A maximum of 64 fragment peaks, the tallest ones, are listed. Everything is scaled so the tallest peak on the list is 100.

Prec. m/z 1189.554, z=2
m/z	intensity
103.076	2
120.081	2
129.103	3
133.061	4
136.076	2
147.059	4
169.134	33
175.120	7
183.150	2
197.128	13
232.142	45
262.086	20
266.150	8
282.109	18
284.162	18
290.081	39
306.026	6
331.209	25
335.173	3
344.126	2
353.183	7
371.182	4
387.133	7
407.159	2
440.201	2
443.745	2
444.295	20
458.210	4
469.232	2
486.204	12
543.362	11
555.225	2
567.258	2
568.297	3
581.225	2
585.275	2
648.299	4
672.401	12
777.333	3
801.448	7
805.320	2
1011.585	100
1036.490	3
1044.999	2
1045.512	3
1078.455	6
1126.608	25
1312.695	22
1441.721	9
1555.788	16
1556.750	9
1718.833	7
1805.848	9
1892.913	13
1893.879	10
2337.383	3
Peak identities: no ion series assigned
Top candidate: no peptide assigned
Measured neutral mass: 2377.093 Da

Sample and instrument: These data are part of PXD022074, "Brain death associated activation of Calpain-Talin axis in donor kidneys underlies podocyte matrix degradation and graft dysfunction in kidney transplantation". The sample under study is from Homo sapiens. Experimental condition: run type: fraction series; material: kidney cortex biopsy, pooled; fraction: gel slice 14. For digestion, trypsin was used. The instrument in this experiment was Q Exactive HF.